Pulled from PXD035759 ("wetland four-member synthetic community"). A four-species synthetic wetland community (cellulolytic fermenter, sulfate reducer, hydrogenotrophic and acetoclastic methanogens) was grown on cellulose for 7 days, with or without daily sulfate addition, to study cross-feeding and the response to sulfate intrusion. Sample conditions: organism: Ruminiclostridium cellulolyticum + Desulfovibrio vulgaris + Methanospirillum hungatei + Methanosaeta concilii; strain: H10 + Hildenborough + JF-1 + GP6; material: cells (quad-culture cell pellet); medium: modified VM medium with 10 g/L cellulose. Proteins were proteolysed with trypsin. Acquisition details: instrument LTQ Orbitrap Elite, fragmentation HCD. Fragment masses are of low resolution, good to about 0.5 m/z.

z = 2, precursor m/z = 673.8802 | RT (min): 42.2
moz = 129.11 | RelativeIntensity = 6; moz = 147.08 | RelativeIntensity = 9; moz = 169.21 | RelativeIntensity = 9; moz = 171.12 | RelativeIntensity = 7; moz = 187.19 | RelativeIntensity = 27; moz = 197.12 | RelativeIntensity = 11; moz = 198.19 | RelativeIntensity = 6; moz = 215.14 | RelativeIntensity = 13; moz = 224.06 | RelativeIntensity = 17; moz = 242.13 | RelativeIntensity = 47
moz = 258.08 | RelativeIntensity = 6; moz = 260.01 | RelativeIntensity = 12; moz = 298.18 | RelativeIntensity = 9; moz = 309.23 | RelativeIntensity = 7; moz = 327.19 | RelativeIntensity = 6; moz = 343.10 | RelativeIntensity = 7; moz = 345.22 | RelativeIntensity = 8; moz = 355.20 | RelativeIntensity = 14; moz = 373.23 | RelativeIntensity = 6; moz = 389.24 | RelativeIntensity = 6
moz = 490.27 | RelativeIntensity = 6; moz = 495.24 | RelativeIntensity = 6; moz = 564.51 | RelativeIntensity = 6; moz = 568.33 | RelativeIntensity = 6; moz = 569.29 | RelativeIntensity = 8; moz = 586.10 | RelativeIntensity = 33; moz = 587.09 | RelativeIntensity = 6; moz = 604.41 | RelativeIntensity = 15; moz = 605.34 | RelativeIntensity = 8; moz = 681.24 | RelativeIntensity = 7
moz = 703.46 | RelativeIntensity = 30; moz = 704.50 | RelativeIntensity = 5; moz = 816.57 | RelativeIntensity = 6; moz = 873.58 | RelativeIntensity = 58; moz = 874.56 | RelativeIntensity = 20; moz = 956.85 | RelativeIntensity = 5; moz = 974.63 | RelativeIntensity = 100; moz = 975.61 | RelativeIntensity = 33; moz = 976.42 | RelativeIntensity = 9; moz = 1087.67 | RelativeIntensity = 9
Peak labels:
ion	m/z
y1 +K	147.08
y3 +LE	389.24
y4 +T	490.27
y5 +N	604.41
y6 +V	703.46
y7 +I	816.57
y8 +G	873.58
y9 +T	974.63
y10 +I	1087.67
b3 +AST	260.01
b4 +I	373.23
y1-H2O	129.11
y11-H2O++	586.10
b3-H2O	242.13
b4-H2O	355.20
a4	345.22
y5 13C	605.34
y6 13C	704.50
y8 13C	874.56
y9 13C	975.61
Sequence: ASTITGIVNTLEK
Confidence: 99%
Monoisotopic mass: 1345.7453 Da | Error: +0.4 ppm | Explained intensity: 71% | Cleavages seen: 9 of 12 | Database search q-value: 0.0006